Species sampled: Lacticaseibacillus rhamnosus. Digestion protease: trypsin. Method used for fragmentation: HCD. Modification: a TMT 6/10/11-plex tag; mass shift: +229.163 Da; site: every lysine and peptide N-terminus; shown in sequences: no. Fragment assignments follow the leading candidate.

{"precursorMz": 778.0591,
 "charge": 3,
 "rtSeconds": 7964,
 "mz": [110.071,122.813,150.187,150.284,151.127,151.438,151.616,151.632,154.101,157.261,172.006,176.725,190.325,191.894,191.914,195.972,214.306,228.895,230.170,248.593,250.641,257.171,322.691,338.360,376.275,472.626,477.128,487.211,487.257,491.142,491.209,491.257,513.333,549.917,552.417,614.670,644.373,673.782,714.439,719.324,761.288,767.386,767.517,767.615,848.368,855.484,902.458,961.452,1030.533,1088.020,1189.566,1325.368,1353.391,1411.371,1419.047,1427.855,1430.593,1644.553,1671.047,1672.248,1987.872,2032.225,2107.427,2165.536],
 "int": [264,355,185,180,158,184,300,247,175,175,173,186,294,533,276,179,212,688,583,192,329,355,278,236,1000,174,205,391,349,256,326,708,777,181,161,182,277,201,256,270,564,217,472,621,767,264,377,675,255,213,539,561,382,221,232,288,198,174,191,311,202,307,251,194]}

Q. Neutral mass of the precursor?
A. From (m/z − 1.00728) × 3 we get 2331.155 Da.

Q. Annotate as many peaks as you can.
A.
376.275 → y1
513.333 → y2
257.171 → y2(2+)
644.373 → y3
322.691 → y3(2+)
902.458 → y5
1030.533 → y6
719.324 → b4
848.368 → b5
961.452 → b6
1189.566 → b8
110.071 → imm(H)
230.170 → whole tag

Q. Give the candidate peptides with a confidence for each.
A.
1. DMQDELLDLQEEMHK (confident, 99%)

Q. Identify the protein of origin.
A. Quaternary amine transport ATP-binding protein (E6L36_03995, A0AB74IB10), residues 210 to 224; number of other genes with the same peptide: 2.

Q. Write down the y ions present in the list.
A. y1, y2, y3, y5 and y6.

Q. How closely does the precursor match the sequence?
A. Theoretical m/z 778.0570; mass error +2.7 ppm.

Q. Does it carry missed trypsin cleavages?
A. Missed sites: 0.